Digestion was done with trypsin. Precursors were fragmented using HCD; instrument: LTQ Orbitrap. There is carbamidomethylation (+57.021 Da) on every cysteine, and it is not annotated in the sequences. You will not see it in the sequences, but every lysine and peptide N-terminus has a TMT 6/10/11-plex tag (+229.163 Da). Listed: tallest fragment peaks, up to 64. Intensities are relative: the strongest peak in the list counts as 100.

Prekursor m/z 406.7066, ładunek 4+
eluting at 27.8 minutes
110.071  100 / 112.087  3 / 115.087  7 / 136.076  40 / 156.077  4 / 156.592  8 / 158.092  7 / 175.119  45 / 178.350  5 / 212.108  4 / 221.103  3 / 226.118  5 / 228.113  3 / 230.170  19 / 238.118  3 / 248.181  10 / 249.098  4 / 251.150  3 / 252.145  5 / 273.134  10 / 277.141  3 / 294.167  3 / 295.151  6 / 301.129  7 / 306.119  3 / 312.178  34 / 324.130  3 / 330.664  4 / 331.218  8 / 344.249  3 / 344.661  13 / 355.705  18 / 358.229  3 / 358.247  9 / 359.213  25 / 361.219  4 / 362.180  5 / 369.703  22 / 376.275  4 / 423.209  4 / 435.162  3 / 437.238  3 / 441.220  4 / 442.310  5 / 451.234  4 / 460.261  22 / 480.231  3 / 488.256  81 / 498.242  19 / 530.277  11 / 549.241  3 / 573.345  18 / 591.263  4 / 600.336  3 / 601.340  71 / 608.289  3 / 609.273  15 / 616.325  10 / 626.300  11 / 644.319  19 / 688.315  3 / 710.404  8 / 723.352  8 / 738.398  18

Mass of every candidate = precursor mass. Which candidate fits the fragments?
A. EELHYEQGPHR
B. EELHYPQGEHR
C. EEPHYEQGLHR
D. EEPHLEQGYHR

(B)

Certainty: 0.99
Annotation: 175.119 (y1), 312.178 (y2), 156.592 (y2++), 441.220 (y3), 498.242 (y4), 626.300 (y5), 723.352 (y6), 362.180 (y6++), 359.213 (b1), 488.256 (b2), 601.340 (b3), 738.398 (b4), 369.703 (b4++), 451.234 (b5++), 158.092 (y1-NH3), 294.167 (y2-H2O), 295.151 (y2-NH3), 423.209 (y3-H2O), 212.108 (y3-H2O++), 480.231 (y4-H2O), 608.289 (y5-H2O), 609.273 (y5-NH3), 331.218 (a1), 460.261 (a2), 573.345 (a3), 710.404 (a4), 226.118 (internal PQ), 251.150 (internal LH), 273.134 (internal HY-CO), 301.129 (internal HY), 306.119 (internal GEH-H2O), 324.130 (internal GEH), 549.241 (internal PQGEH), 110.071 (imm. H), 112.087 (imm. R-NH3), 136.076 (imm. Y), 230.170 (tag ion)